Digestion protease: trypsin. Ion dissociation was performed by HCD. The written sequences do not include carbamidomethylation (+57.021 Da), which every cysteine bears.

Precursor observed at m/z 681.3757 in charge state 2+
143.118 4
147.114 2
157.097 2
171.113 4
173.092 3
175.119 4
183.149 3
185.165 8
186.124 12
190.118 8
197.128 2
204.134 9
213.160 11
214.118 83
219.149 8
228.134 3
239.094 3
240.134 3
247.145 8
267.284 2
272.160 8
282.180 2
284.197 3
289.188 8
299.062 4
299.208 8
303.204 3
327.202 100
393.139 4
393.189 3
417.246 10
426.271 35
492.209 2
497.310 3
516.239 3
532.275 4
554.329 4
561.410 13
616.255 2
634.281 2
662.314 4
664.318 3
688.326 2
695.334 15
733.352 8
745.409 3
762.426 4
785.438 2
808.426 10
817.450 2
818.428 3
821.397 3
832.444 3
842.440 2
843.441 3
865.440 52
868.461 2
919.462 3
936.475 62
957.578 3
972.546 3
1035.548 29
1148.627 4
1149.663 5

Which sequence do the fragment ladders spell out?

In neutral form, the 2+ precursor at m/z 681.3757 has a mass of 1360.737 Da.

y series, read from the C-terminus, beginning at water plus a proton (19.018):
y1 147.114: +128.096 = K
y2 204.134: +57.020 = G
y3 303.204: +99.070 = V
y4 417.246: +114.042 = N
y5 532.275: +115.029 = D
y6 695.334: +163.059 = Y
y7 808.426: +113.092 = L/I
y8 865.440: +57.014 = G
y9 936.475: +71.035 = A
y10 1035.548: +99.073 = V
y11 1148.627: +113.079 = L/I
Taking the last y ion from MH+ leaves 213.12 = tentatively G + R, or N + V, order unknown

The b series goes from the N-terminus, and its starting value is a proton (1.007):
b2 214.118: +213.111 = tentatively G + R, or N + V, order unknown
b3 327.202: +113.084 = L/I
b4 426.271: +99.069 = V
b5 497.310: +71.039 = A
b6 554.329: +57.019 = G

From these steps alone: {213.111}LVAGLYDNVGK. L stands for leucine or isoleucine, which have the same mass.

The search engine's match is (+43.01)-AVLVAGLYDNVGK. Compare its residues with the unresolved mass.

(+43.01)-AV accounts for the 213.111 gap (calc. 213.111).
The peptide's calculated mass is 1360.735 Da.

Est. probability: 0.99
Matched peaks: VA-CO internal = 143.118, y1 = 147.114, VG internal = 157.097, VA internal = 171.113, VL-CO internal = 185.165, a2 = 186.124, y2 = 204.134, VL internal = 213.160, b2 = 214.118, VAG internal = 228.134, LVA internal = 284.197, a3 = 299.208, y3 = 303.204, b3 = 327.202, YDN internal = 393.139, y4 = 417.246, b4 = 426.271, YDNV internal = 492.209, b5 = 497.310, y5 = 532.275, b6 = 554.329, y6 = 695.334, y7 = 808.426, y8 = 865.440, y9-NH3 = 919.462, y9 = 936.475, y10 = 1035.548, y11 = 1148.627